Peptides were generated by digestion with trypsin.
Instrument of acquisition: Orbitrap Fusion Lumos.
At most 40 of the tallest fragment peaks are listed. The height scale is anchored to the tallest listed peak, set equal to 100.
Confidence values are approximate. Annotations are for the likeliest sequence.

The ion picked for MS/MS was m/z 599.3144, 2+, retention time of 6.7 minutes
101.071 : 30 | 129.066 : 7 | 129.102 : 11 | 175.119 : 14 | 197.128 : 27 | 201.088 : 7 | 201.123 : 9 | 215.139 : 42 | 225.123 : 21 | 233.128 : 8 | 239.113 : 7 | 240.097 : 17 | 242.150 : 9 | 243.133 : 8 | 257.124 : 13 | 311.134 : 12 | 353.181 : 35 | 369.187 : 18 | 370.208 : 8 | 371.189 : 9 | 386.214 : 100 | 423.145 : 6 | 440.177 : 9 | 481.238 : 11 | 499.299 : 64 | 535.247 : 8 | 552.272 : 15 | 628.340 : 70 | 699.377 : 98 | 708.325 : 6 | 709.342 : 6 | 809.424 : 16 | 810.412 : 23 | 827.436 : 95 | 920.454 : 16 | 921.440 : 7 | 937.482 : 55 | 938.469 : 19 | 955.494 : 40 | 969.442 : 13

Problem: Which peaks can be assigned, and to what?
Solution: 175.119 (y1+ +R); 386.214 (y3+ +PN); 499.299 (y4+ +L); 628.340 (y5+ +E); 699.377 (y6+ +A); 827.436 (y7+ +Q); 955.494 (y8+ +Q); 243.133 (b2+ +EL); 371.189 (b3+ +Q); 369.187 (y3-NH3+); 809.424 (y7-H2O+); 810.412 (y7-NH3+); 937.482 (y8-H2O+); 938.469 (y8-NH3+); 225.123 (b2-H2O+); 353.181 (b3-H2O+); 481.238 (b4-H2O+); 552.272 (b5-H2O+); 215.139 (a2+); 201.088 (int(AE)); 242.150 (int(LQ)); 257.124 (int(QQ)); 370.208 (int(LQQ)); 101.071 (imm. Q)

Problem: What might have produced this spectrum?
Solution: ELQQAELPNR, very high

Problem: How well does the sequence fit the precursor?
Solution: With a calculated m/z of 599.3148, the error comes to -0.6 ppm.

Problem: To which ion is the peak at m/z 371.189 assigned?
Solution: m/z 371.189 represents b3+, namely the first 3 residues (ELQ), charge 1+.

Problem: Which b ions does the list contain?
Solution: b2 and b3.